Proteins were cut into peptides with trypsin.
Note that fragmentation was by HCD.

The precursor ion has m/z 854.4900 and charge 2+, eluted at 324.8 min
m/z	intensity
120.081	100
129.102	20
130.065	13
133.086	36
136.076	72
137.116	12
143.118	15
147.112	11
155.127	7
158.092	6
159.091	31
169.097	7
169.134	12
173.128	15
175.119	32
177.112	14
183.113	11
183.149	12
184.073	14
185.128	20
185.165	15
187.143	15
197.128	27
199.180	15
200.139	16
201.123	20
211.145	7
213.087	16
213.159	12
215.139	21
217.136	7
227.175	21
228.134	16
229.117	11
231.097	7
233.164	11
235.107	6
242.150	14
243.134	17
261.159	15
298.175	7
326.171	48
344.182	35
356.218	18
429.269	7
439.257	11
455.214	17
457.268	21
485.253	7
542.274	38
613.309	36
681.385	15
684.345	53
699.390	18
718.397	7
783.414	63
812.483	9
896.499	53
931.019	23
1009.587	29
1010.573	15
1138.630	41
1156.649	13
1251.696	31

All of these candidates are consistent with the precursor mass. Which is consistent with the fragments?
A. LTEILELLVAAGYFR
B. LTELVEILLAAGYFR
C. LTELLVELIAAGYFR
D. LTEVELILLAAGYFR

Answer: A (LTEILELLVAAGYFR). For the b and y ions, the match counts are 15 for A, 9 for B, 10 for C and 7 for D.

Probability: 0.99
Peak labels:
175.119  y1
485.253  y3
542.274  y4
613.309  y5
684.345  y6
783.414  y7
896.499  y8
1009.587  y9
1138.630  y10
1251.696  y11
215.139  b2
344.182  b3
457.268  b4
699.390  b6
812.483  b7
158.092  y1-NH3
197.128  b2-H2O
326.171  b3-H2O
439.257  b4-H2O
681.385  b6-H2O
187.143  a2
429.269  a4
185.165  int(LV-CO)
199.180  int(IL-CO)
213.087  int(TE-H2O)
213.159  int(LV)
227.175  int(IL)
231.097  int(TE)
242.150  int(VAA)
243.134  int(EI)
356.218  int(EIL)
120.081  imm F
136.076  imm Y